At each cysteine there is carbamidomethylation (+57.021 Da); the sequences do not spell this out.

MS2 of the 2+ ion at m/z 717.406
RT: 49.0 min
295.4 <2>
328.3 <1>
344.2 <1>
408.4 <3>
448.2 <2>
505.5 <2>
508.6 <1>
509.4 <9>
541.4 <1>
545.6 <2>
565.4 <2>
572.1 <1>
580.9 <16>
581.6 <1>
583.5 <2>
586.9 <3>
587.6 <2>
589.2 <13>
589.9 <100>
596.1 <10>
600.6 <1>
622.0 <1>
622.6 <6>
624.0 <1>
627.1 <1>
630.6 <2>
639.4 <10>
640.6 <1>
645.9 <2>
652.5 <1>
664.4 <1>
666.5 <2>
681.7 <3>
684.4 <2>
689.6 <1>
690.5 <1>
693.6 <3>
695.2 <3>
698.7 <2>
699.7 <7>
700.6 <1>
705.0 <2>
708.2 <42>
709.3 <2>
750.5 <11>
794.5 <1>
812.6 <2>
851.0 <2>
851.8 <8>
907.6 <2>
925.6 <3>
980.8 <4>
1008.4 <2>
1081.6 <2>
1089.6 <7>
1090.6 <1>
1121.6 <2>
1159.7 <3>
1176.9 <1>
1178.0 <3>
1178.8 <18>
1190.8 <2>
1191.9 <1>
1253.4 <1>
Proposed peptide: VGVPTETGALTLNR[Label:13C(6)]
Match confidence: confident, 99%
Modifications: a heavy SILAC label on R14
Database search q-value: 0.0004
Organism: Mus musculus
Neutral mass: 1432.797 Da
Explained peaks: {"y3+": 408.4, "y4+": 509.4, "y11-H2O++": 580.9, "b6+": 583.5, "y11++": 589.9, "y5+": 622.6, "y12++": 639.4, "y6+": 693.6, "p-H2O++": 708.2, "y7+": 750.5, "b9+": 812.6, "y8+": 851.8, "b10-H2O+": 907.6, "b10+": 925.6, "y9+": 980.8, "y11+": 1178.8}

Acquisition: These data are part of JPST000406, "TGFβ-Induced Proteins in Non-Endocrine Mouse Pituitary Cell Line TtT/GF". The analysed material came from Mus musculus. Experimental condition: strain: TtT/GF; material: cultured cells; silac mix: vehicle (light) and SB431542 TGFβ receptor I inhibitor (heavy); fraction: fraction 21. Digest: trypsin. Instrument used: LTQ Orbitrap. MS2 resolution: low (0.5 m/z tolerance).